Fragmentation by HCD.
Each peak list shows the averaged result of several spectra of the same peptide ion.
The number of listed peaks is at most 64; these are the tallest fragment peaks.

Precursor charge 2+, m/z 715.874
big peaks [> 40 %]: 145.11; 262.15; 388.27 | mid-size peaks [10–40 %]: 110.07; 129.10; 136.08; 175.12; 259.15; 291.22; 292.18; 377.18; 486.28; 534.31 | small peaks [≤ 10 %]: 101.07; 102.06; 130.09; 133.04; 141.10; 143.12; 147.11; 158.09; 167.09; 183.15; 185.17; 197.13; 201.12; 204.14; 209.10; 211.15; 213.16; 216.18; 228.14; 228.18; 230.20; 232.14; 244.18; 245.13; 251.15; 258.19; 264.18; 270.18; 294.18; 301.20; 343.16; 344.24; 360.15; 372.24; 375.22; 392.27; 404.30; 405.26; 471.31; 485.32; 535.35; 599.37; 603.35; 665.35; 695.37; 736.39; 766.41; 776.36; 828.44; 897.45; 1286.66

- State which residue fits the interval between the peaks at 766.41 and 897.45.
  They sit 131.04 apart, and that matches methionine (M) (residue mass 131.04).

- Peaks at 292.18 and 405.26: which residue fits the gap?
  The step is 113.08; leucine or isoleucine (L/I) has residue mass 113.08 and matches it.

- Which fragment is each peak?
  - y1, 291.22
- y2, 388.27
- y4, 695.37
- y5, 766.41
- y6, 897.45
- b1, 292.18
- b2, 405.26
- b3, 534.31
- b4, 665.35
- b5, 736.39
- a1, 264.18
- immonium E, 102.06
- immonium C(cam), 133.04
- whole tag, 145.11

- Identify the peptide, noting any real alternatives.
  1) (+144.10)-FIEMAC(+57.02)FPK(+144.10) (prob. 99%)

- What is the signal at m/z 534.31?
  m/z: 534.31 | Ion: b3 | Description: the first 3 residues (FIE), charge 1+

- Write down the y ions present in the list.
  y1, y2, y4, y5 and y6.

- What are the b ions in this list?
  b1, b2, b3, b4 and b5.